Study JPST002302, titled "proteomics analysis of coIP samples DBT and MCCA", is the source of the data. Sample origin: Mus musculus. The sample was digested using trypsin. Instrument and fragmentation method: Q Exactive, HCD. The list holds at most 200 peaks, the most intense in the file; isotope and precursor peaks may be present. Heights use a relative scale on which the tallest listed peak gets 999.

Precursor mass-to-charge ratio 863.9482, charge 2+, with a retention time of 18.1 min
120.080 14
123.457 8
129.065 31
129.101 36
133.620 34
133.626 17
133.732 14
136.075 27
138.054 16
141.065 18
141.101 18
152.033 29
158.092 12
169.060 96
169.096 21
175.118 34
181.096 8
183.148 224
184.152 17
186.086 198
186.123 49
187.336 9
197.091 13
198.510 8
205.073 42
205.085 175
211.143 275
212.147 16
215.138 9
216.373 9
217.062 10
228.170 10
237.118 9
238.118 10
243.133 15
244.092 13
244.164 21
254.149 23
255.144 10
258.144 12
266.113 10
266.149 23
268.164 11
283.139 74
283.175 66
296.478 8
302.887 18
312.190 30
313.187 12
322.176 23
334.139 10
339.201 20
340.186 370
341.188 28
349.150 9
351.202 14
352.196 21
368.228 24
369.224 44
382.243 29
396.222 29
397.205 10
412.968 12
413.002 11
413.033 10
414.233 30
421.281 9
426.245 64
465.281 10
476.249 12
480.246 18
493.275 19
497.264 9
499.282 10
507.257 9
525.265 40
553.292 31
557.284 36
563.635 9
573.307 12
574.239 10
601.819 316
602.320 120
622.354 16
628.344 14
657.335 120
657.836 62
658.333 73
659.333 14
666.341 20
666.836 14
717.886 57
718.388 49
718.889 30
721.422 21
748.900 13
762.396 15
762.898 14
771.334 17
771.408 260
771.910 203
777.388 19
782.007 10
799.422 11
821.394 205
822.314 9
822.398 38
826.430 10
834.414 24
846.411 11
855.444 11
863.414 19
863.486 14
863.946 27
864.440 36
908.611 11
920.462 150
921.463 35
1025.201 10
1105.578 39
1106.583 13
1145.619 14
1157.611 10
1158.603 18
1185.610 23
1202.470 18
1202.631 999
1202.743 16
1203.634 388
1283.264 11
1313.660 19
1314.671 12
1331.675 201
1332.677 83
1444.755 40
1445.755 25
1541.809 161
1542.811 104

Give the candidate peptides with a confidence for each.
GQPLEPK[Carbamidomethyl]VYTMGPPR (probable, 90%)

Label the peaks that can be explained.
136.075 [imm Y]; 158.092 [a2]; 169.060 [b2-NH3]; 175.118 [y1]; 183.148 [int PL-CO]; 184.152 [int PL-CO+i]; 186.086 [b2]; 211.143 [int PL]; 212.147 [int PL+i]; 215.138 [int LE-CO]; 243.133 [int LE]; 255.144 [a3]; 266.113 [b3-NH3]; 283.139 [b3]; 283.175 [int PK[Carbamidomethyl]]; 322.176 [int PLE-H2O]; 339.201 [int QPL]; 340.186 [int PLE]; 341.188 [int PLE+i]; 352.196 [y3-NH3]; 368.228 [a4]; 369.224 [y3]; 382.243 [int PK[Carbamidomethyl]V]; 396.222 [b4]; 426.245 [y4]; 507.257 [b5-H2O]; 525.265 [b5]; 553.292 [y9^2]; 557.284 [y5]; 601.819 [y10^2]; 602.320 [y10^2+i]; 622.354 [int PLEPK[Carbamidomethyl]]; 657.335 [y11-H2O^2]; 657.836 [y11-H2O^2+i]; 658.333 [y11-H2O^2+2i]; 666.341 [y11^2]; 721.422 [int PLEPK[Carbamidomethyl]V]; 762.396 [y13-H2O^2]; 762.898 [y13-H2O^2+i]; 771.408 [y13^2]; 771.910 [y13^2+i]; 821.394 [y7]; 822.398 [y7+i]; 826.430 [y14-H2O^2]; 863.946 [parent^2]; 920.462 [y8]; 921.463 [y8+i]; 1105.578 [y9]; 1106.583 [y9+i]; 1185.610 [y10-NH3]; 1202.631 [y10]; 1203.634 [y10+i]; 1313.660 [y11-H2O]; 1314.671 [y11-H2O+i]; 1331.675 [y11]; 1332.677 [y11+i]; 1444.755 [y12]; 1445.755 [y12+i]; 1541.809 [y13]; 1542.811 [y13+i]

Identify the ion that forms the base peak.
At m/z 1202.631 the ion is y10, which denotes the last 10 residues (PKVYTMGPPR), charge 1+.

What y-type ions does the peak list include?
y1, y3, y4, y5, y7, y8, y9, y10, y11, y12 and y13.

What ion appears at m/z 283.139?
The peak at m/z 283.139 is b3: the first 3 residues (GQP), charge 1+.

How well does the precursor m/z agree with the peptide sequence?
Expected m/z 863.9509; deviation -3.1 ppm.